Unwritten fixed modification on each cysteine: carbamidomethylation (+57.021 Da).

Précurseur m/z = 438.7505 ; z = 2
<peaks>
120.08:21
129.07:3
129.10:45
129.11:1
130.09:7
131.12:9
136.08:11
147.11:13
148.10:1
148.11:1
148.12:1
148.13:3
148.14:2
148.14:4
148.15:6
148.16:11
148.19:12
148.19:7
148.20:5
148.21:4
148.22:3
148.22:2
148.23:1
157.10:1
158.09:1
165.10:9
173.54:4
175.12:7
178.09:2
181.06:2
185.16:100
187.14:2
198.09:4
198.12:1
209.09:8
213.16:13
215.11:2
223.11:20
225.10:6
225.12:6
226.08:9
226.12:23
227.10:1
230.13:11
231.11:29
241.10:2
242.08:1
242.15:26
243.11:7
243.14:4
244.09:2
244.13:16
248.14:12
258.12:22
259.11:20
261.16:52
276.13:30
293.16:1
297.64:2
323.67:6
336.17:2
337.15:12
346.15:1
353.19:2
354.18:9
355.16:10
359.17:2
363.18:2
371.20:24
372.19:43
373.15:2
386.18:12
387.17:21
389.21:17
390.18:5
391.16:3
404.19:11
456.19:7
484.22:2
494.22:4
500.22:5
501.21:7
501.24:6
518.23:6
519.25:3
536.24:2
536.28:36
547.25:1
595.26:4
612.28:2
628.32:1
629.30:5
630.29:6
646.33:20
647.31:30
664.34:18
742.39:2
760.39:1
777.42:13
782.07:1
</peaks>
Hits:
- VLQFQNK | very high
Modified residues: none | Monoisotopic mass: 875.4865 Da | Backbone bonds with an ion: 6 of 6 | Stretches of unproven order: none
Peak assignments: 120.08 [imm F]; 129.10 [y1-H2O]; 130.09 [y1-NH3]; 147.11 [y1]; 185.16 [a2]; 213.16 [b2]; 243.14 [y2-H2O]; 244.13 [y2-NH3]; 261.16 [y2]; 371.20 [y3-H2O]; 372.19 [y3-NH3]; 389.21 [y3]; 390.18 [int(FQN)]; 404.19 [int(QFQ)]; 518.23 [int(QFQN)]; 519.25 [y4-NH3]; 536.28 [y4]; 647.31 [y5-NH3]; 664.34 [y5]; 760.39 [y6-NH3]; 777.42 [y6]

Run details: Cleaved with trypsin. Acquired on Orbitrap Fusion.